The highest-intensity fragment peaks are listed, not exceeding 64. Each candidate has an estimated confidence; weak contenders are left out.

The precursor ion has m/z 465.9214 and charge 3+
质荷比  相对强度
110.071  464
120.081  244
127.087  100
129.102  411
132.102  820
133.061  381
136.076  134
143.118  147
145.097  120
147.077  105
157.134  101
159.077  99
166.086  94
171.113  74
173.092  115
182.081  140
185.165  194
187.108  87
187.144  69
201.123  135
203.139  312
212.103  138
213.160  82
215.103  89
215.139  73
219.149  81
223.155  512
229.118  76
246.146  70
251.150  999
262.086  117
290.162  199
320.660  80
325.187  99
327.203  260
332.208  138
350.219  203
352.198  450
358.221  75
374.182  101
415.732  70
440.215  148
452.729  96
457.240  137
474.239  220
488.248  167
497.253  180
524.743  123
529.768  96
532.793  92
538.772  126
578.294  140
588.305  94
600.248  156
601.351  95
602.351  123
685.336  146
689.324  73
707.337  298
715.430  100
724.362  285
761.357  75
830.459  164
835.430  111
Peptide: HLTPEEKSAVTAL (confidence 99%)
Chemical formula: C61H102N16O21 | Precursor error: +1.3 ppm | Share of listed intensity explained: 48% | Cleavages seen: 8 of 12 | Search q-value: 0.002 | Protein: Hemoglobin subunit beta (HBB, P68871) | Position in protein: 3-15 | Precursor neutral mass: 1394.742 Da | Residues whose order the peaks leave open: H1-L2, P4-E5, S8-A9, V10-T11
Fragment assignments: 110.071 -> Imm-H, 132.102 -> y1, 143.118 -> AV-CO internal, 145.097 -> TA-CO internal, 159.077 -> SA internal, 171.113 -> AV internal, 173.092 -> TA internal, 187.144 -> LT-CO internal, 201.123 -> VT internal, 203.139 -> y2, 215.139 -> LT internal, 223.155 -> a2, 251.150 -> b2, 352.198 -> b3, 452.729 -> b8-H2O^2+, 488.248 -> b9-H2O^2+, 497.253 -> b9^2+, 578.294 -> b5, 588.305 -> b11-H2O^2+, 689.324 -> b6-H2O, 707.337 -> b6, 835.430 -> b7

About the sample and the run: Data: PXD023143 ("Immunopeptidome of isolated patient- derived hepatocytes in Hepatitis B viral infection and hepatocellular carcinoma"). The sample was prepared from Homo sapiens. Sample details: extract: HLA-I bound peptides (immunoprecipitation). Prep note: protease digestion skipped. Setup: Orbitrap Fusion Lumos, HCD.